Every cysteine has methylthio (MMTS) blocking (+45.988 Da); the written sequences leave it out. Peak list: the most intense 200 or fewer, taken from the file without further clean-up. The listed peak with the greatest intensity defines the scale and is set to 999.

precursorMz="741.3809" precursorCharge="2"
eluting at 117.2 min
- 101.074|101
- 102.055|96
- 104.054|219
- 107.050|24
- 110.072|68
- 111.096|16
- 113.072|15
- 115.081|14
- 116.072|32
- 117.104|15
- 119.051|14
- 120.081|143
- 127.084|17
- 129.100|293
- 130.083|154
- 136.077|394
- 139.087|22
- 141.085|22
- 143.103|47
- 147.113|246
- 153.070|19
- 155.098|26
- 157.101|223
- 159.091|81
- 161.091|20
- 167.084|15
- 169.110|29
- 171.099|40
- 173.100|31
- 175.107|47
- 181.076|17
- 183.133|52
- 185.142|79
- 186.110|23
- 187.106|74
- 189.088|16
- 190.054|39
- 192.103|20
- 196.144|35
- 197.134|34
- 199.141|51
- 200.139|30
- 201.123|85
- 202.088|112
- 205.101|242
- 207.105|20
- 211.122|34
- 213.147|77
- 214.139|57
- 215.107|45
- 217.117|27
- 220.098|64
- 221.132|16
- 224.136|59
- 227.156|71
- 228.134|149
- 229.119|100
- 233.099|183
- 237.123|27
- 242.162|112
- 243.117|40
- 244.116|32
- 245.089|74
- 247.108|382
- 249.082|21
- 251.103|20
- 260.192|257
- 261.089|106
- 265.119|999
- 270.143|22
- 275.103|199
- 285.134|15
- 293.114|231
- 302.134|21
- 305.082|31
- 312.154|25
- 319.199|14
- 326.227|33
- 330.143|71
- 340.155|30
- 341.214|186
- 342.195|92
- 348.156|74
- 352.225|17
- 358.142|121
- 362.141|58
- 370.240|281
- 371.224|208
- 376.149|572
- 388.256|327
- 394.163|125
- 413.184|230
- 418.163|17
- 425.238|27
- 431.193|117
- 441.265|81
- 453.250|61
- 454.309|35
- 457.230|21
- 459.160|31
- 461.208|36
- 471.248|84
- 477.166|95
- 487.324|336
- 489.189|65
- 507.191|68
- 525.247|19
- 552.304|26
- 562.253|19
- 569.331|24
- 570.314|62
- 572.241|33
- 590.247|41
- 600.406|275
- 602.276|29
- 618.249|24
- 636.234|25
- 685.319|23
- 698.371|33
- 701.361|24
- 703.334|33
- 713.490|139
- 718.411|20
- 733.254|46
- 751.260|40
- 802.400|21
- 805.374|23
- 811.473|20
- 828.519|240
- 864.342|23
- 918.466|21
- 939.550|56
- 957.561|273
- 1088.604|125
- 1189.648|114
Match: EYTMEDILVQLK, 0.99
Chemical formula: C66H108N14O22S | Calculated monoisotopic mass: 1480.7483 Da | Bonds covered: 9 of 11 | Precursor neutral mass: 1480.747 Da
Assignments:
102.055 a1
104.054 immonium M
136.077 immonium Y
147.113 y1
200.139 int VQ-CO
201.123 int DI-CO
228.134 int VQ
229.119 int DI
261.089 int ME
265.119 a2
275.103 b2-H2O
293.114 b2
362.141 int TME
371.224 y3-NH3
376.149 b3-H2O
388.256 y3
394.163 b3
471.248 int EDIL
477.166 int TMED
487.324 y4
507.191 b4-H2O
600.406 y5
636.234 b5-H2O
713.490 y6
751.260 b6-H2O
828.519 y7
864.342 b7-H2O
939.550 y8-H2O
957.561 y8
1088.604 y9
1189.648 y10

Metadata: The sample under study is from Solanum tuberosum. Peptides were produced with trypsin as the protease. Spectra were acquired on Q Exactive.